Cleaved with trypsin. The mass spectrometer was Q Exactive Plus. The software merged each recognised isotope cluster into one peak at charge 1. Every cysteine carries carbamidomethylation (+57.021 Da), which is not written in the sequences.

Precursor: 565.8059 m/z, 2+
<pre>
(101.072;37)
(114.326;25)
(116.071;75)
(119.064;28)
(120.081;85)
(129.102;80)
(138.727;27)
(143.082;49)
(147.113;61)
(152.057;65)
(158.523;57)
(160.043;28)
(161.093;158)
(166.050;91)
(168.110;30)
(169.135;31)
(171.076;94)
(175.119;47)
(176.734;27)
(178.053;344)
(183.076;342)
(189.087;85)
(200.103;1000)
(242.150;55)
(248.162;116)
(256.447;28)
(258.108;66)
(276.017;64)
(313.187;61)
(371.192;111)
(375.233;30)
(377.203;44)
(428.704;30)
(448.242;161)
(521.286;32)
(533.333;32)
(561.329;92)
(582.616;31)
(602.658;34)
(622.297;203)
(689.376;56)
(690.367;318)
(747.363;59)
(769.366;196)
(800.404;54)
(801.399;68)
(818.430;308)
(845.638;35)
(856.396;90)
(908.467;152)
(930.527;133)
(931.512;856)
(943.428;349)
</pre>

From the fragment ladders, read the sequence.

The 2+ precursor ion, m/z 565.8059, has neutral mass 1129.597 Da.

For the y series, read from the C-terminus and start from water plus a proton (19.018):
y1 147.113: +128.095 = K
y2 248.162: +101.049 = T
y3 377.203: +129.041 = tentatively E
y4 448.242: +71.039 = A
y5 561.329: +113.087 = L/I
y6 690.367: +129.038 = E
y7 818.430: +128.063 = Q
y8 931.512: +113.082 = L/I
From the final y ion to the full peptide (MH+): 199.09 = a mass that would fit A + Q

We read the b series from the N-terminus, starting from a proton (1.007):
b2 200.103: +199.096 = a mass that would fit A + Q
b3 313.187: +113.084 = L/I

What the steps support is {199.096}LQELA{129.041}TK; they leave the rest open. I and L are not distinguished.

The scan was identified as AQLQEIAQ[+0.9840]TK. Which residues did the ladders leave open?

AQ weighs 199.096, for the gap of 199.096.
Q[+0.9840] weighs 129.043, for the gap of 129.041.
Calculated mass 1129.598 Da; observed 1129.597 Da.

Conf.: near certain, 99%
Peak annotations:
b2+: 200.103
y8+: 931.512
b2-NH3+: 183.076
y6+: 690.367
y7+: 818.430
y4+: 448.242
y2+: 248.162
int LQE: 371.192
y5+: 561.329
y1-H2O+: 129.102
y7-NH3+: 801.399
int QE: 258.108
y1+: 147.113
b3+: 313.187
int QL: 242.150
y7-H2O+: 800.404
y3+: 377.203
immonium Q: 101.072
y9-H2O++: 521.286